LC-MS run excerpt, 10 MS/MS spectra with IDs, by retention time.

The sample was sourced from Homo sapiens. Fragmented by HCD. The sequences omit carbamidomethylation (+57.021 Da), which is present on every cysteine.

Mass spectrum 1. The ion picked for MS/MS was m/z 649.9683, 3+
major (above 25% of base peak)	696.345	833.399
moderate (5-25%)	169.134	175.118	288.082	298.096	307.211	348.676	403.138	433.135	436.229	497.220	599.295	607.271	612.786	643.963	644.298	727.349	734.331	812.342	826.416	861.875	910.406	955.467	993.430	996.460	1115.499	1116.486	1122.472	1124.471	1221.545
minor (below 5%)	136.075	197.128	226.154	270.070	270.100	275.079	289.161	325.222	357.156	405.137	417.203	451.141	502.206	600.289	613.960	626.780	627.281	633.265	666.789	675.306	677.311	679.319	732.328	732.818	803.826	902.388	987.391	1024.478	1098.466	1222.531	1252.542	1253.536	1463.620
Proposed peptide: KPVCNQVECHPYFNR (confidence 99%)
Elemental formula: C84H126N26O24S2; Precursor error: -2.5 ppm; Bond coverage: 14 of 14
Explained peaks: 136.075 -> imm(Y); 169.134 -> internal-PV-CO; 175.118 -> y1+; 197.128 -> internal-PV; 226.154 -> b2+; 270.100 -> internal-CH-CO; 275.079 -> internal-CN; 289.161 -> y2+; 298.096 -> internal-CH; 307.211 -> b3-H2O+; 325.222 -> b3+; 348.676 -> y5++; 357.156 -> internal-PVC; 403.138 -> internal-CNQ; 417.203 -> y6++; 436.229 -> y3+; 497.220 -> y7++; 502.206 -> internal-VCNQ; 599.295 -> b5+; 607.271 -> y14+++; 626.780 -> b10++; 627.281 -> b10++ 13C; 643.963 -> precursor-H2O+++; 644.298 -> precursor-NH3+++; 666.789 -> b11-NH3++; 675.306 -> b11++; 679.319 -> y5-NH3+; 696.345 -> y5+; 727.349 -> b6+; 732.328 -> y11++; 803.826 -> y12-NH3++; 812.342 -> y12++; 826.416 -> b7+; 833.399 -> y6+; 861.875 -> y13++; 910.406 -> y14++; 955.467 -> b8+; 993.430 -> y7+; 1098.466 -> b9-NH3+; 1115.499 -> b9+; 1122.472 -> y8+; 1221.545 -> y9+; 1252.542 -> b10+; 1253.536 -> b10+ 13C

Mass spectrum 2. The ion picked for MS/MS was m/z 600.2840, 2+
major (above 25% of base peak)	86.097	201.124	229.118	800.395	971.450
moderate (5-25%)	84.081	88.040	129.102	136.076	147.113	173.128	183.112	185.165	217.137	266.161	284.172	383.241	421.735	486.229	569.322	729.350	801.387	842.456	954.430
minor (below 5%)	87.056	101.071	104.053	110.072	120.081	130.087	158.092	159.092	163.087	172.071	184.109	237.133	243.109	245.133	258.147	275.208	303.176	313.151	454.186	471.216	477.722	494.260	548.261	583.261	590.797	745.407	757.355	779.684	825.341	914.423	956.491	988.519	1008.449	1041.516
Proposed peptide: DLGNACWVHK (confidence 99%)
Elemental formula: C52H78N16O15S; Precursor error: -1.6 ppm; Bond coverage: 8 of 9
Explained peaks: 84.081 -> imm(K-NH3); 86.097 -> imm(L/I); 87.056 -> imm(N); 88.040 -> a1+; 110.072 -> imm(H); 129.102 -> y1-H2O+; 130.087 -> y1-NH3+; 147.113 -> y1+; 159.092 -> imm(W); 172.071 -> internal-GN; 201.124 -> a2+; 229.118 -> b2+; 237.133 -> internal-VH; 243.109 -> internal-GNA; 258.147 -> a3+; 266.161 -> y2-H2O+; 284.172 -> y2+; 383.241 -> y3+; 454.186 -> b5-NH3+; 471.216 -> b5+; 477.722 -> y8-NH3++; 486.229 -> y8++; 569.322 -> y4+; 729.350 -> y5+; 800.395 -> y6+; 914.423 -> y7+; 954.430 -> y8-NH3+; 971.450 -> y8+

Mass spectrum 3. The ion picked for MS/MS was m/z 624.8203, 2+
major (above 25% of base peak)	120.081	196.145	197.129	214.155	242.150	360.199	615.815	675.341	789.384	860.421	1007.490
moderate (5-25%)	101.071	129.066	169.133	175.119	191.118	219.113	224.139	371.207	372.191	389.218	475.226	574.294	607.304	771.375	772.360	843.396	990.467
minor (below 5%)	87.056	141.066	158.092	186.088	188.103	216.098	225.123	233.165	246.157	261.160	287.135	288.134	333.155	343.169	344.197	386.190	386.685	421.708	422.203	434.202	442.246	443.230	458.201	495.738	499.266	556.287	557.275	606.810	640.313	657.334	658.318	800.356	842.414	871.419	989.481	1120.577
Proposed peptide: QIFANTVDNAR (confidence 99%)
Elemental formula: C53H85N17O18; Precursor error: +0.2 ppm; Bond coverage: 10 of 10
Explained peaks: 87.056 -> imm(N); 101.071 -> a1+; 120.081 -> imm(F); 158.092 -> y1-NH3+; 175.119 -> y1+; 186.088 -> internal-AN; 188.103 -> internal-NT-CO; 191.118 -> internal-FA-CO; 214.155 -> a2+; 216.098 -> internal-NT; 219.113 -> internal-FA; 224.139 -> b2-H2O+; 225.123 -> b2-NH3+; 233.165 -> internal-IF-CO; 242.150 -> b2+; 246.157 -> y2+; 261.160 -> internal-IF; 287.135 -> internal-ANT; 333.155 -> internal-FAN; 343.169 -> y3-NH3+; 360.199 -> y3+; 371.207 -> b3-H2O+; 372.191 -> b3-NH3+; 386.190 -> y7-H2O++; 386.685 -> y7-NH3++; 389.218 -> b3+; 421.708 -> y8-H2O++; 422.203 -> y8-NH3++; 434.202 -> internal-FANT; 442.246 -> b4-H2O+; 443.230 -> b4-NH3+; 458.201 -> y4-NH3+; 475.226 -> y4+; 495.738 -> y9-NH3++; 556.287 -> b5-H2O+; 557.275 -> b5-NH3+; 574.294 -> b5+; 615.815 -> precursor-H2O++; 657.334 -> b6-H2O+; 658.318 -> b6-NH3+; 675.341 -> b6+; 771.375 -> y7-H2O+; 772.360 -> y7-NH3+; 789.384 -> y7+; 842.414 -> y8-H2O+; 843.396 -> y8-NH3+; 860.421 -> y8+; 989.481 -> y9-H2O+; 990.467 -> y9-NH3+; 1007.490 -> y9+; 1120.577 -> y10+

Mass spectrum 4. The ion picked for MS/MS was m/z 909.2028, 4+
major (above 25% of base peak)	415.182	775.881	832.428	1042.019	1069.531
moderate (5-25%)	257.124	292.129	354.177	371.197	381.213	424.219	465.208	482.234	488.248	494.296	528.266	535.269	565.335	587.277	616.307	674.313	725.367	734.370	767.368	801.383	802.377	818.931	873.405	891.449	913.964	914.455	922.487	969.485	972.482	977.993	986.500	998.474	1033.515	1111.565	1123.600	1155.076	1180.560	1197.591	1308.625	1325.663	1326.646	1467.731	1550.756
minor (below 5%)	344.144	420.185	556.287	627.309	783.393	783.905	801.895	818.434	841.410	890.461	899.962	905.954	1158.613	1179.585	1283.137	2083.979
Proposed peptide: LEQQQPHHIPTSAPVYQQPQQQPVAQSYGGYK at M+1 (confidence 90%)
Elemental formula: C162H242N46O50; Bond coverage: 18 of 31
Explained peaks: 257.124 -> internal-QQ; 292.129 -> internal-YQ; 354.177 -> internal-QQP; 371.197 -> b3+; 420.185 -> internal-YQQ; 424.219 -> y4+; 482.234 -> internal-QQQP; 488.248 -> internal-PVYQ; 535.269 -> y10++; 556.287 -> b9++; 587.277 -> y5+; 616.307 -> internal-PVYQQ; 627.309 -> b5+; 674.313 -> y6+; 725.367 -> b13-H2O++; 734.370 -> b13++; 767.368 -> y14-NH3++; 775.881 -> y14++; 802.377 -> y7+; 832.428 -> b15++; 873.405 -> y8+; 913.964 -> b16++; 969.485 -> b17-NH3++; 972.482 -> y9+; 977.993 -> b17++; 998.474 -> b8+; 1033.515 -> b18-NH3++; 1042.019 -> b18++; 1069.531 -> y10+; 1111.565 -> b9+; 1179.585 -> y11-H2O+; 1180.560 -> y11-NH3+; 1197.591 -> y11+; 1308.625 -> y12-NH3+; 1325.663 -> y12+; 1467.731 -> b13+; 1550.756 -> y14+

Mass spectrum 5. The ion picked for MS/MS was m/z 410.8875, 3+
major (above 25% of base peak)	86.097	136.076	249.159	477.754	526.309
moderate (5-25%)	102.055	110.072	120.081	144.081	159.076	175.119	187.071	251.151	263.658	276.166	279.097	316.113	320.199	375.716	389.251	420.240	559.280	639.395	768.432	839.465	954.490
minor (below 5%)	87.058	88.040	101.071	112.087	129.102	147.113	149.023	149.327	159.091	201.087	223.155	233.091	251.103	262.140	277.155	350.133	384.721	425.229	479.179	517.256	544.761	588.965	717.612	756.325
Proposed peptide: LYDAEIHLTR (confidence 99%)
Elemental formula: C55H87N15O17; Precursor error: +0.2 ppm; Bond coverage: 9 of 9
Explained peaks: 86.097 -> imm(L/I); 88.040 -> imm(D); 102.055 -> imm(E); 110.072 -> imm(H); 112.087 -> imm(R-NH3); 136.076 -> imm(Y); 159.076 -> internal-DA-CO; 175.119 -> y1+; 187.071 -> internal-DA; 201.087 -> internal-AE; 223.155 -> internal-IH-CO; 249.159 -> a2+; 251.103 -> internal-YD-CO; 251.151 -> internal-IH; 263.658 -> y4++; 276.166 -> y2+; 277.155 -> b2+; 279.097 -> internal-YD; 316.113 -> internal-DAE; 320.199 -> y5++; 350.133 -> internal-YDA; 375.716 -> y6-H2O++; 384.721 -> y6++; 389.251 -> y3+; 420.240 -> y7++; 477.754 -> y8++; 479.179 -> internal-YDAE; 526.309 -> y4+; 559.280 -> y9++; 639.395 -> y5+; 768.432 -> y6+; 839.465 -> y7+; 954.490 -> y8+

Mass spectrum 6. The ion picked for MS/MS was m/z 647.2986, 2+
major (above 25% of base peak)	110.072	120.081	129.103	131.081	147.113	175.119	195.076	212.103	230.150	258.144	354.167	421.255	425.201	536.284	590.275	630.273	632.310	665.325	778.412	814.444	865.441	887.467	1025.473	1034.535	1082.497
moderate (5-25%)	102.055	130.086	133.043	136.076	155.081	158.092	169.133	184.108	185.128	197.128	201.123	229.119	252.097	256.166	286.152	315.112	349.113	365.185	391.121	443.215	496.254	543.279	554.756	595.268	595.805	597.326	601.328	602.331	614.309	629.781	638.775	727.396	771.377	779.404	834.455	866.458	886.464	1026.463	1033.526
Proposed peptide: NPGCSLEDFVR (confidence 99%)
Elemental formula: C54H84N16O19S; Precursor error: +0.5 ppm; Bond coverage: 9 of 10
Explained peaks: 102.055 -> imm(E); 120.081 -> imm(F); 133.043 -> imm(C(cam)); 155.081 -> internal-PG; 158.092 -> y1-NH3+; 175.119 -> y1+; 184.108 -> a2+; 195.076 -> b2-NH3+; 201.123 -> internal-SL; 212.103 -> b2+; 252.097 -> b3-NH3+; 315.112 -> internal-PGC; 421.255 -> y3+; 536.284 -> y4+; 590.275 -> y10++; 665.325 -> y5+; 778.412 -> y6+; 865.441 -> y7+; 1025.473 -> y8+; 1082.497 -> y9+

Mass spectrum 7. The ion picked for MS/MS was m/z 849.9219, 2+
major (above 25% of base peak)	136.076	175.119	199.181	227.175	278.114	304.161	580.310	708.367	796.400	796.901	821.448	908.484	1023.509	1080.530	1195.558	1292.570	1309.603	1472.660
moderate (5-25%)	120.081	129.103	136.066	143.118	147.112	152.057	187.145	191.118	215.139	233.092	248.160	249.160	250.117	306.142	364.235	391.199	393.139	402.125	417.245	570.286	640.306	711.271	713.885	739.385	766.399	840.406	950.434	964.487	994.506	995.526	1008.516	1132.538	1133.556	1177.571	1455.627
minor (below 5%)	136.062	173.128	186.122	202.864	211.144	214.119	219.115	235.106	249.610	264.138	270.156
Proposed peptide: ILYNDGDSLQYIER (confidence 99%)
Elemental formula: C75H115N19O26; Precursor error: +1.9 ppm; Bond coverage: 12 of 13
Explained peaks: 136.076 -> imm(Y); 175.119 -> y1+; 199.181 -> a2+; 227.175 -> b2+; 250.117 -> internal-YN-CO; 278.114 -> internal-YN; 304.161 -> y2+; 391.199 -> internal-LYN; 393.139 -> internal-YND; 402.125 -> internal-NDGD; 417.245 -> y3+; 580.310 -> y4+; 708.367 -> y5+; 821.448 -> y6+; 908.484 -> y7+; 1023.509 -> y8+; 1080.530 -> y9+; 1195.558 -> y10+; 1292.570 -> y11-NH3+; 1309.603 -> y11+; 1455.627 -> y12-NH3+; 1472.660 -> y12+

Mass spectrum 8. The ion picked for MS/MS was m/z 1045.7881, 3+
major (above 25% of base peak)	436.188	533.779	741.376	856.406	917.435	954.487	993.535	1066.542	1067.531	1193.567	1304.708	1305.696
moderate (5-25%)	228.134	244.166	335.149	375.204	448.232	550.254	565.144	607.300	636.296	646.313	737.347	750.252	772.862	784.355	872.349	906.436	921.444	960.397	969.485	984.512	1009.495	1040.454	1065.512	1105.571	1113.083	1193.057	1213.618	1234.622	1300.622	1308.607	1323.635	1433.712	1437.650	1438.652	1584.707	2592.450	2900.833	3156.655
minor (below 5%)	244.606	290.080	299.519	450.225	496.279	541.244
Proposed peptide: CEDCGKPLSIEADDNGCFPLDGHVLCR at M+1 (confidence 90%)
Elemental formula: C128H200N38O46S4; Bond coverage: 12 of 26
Explained peaks: 290.080 -> b2+; 335.149 -> y2+; 448.232 -> y3+; 533.779 -> y9++; 565.144 -> b4+; 607.300 -> y10++; 741.376 -> y6+; 750.252 -> b6+; 772.862 -> y13++; 856.406 -> y7+; 872.349 -> b16-H2O++; 960.397 -> b8+; 969.485 -> y8+; 1066.542 -> y9+; 1193.057 -> y21++; 1193.567 -> y21++ 13C; 1213.618 -> y10+

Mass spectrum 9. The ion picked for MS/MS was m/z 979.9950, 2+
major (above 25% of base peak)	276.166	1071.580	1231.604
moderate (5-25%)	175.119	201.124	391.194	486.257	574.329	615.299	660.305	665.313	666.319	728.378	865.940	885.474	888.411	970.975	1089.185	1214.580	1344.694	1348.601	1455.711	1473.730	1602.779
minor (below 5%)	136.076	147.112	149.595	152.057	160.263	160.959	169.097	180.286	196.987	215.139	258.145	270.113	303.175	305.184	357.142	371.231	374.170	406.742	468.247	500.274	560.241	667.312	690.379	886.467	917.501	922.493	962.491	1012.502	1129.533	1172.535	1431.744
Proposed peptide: DLKEELCPGNLSLVDTR (confidence 99%)
Elemental formula: C82H139N23O30S; Precursor error: -1.2 ppm; Bond coverage: 12 of 16
Explained peaks: 175.119 -> y1+; 201.124 -> a2+; 258.145 -> internal-KE; 276.166 -> y2+; 371.231 -> internal-LKE; 374.170 -> y3-NH3+; 391.194 -> y3+; 468.247 -> b4-H2O+; 486.257 -> b4+; 500.274 -> internal-LKEE; 615.299 -> b5+; 690.379 -> y6+; 728.378 -> b6+; 865.940 -> y15++; 888.411 -> b7+; 917.501 -> y8+; 922.493 -> y16++; 1071.580 -> y10+; 1214.580 -> y11-NH3+; 1231.604 -> y11+; 1344.694 -> y12+; 1455.711 -> y13-H2O+; 1473.730 -> y13+; 1602.779 -> y14+

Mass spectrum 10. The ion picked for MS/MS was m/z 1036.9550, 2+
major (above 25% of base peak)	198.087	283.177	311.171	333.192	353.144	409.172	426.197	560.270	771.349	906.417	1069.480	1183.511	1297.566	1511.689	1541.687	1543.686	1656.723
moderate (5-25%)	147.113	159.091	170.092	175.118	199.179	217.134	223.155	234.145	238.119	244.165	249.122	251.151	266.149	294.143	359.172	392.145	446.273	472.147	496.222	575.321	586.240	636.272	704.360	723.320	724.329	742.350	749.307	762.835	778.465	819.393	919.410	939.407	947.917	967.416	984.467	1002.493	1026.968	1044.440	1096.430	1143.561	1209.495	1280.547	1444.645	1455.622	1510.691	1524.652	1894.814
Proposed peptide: [Acetyl]-M[Oxidation]NLDPFNNYSDEEIWK (confidence 90%)
Elemental formula: C92H129N21O32S; Precursor error: +5.8 ppm; Bond coverage: 13 of 15
Explained peaks: 147.113 -> y1+; 159.091 -> imm(W); 333.192 -> y2+; 359.172 -> internal-PFN; 446.273 -> y3+; 575.321 -> y4+; 636.272 -> internal-PFNNY; 704.360 -> y5+; 762.835 -> y12-NH3++; 771.349 -> y12++; 819.393 -> y6+; 906.417 -> y7+; 1069.480 -> y8+; 1183.511 -> y9+; 1280.547 -> y10-NH3+; 1297.566 -> y10+; 1444.645 -> y11+; 1524.652 -> y12-NH3+; 1541.687 -> y12+; 1656.723 -> y13+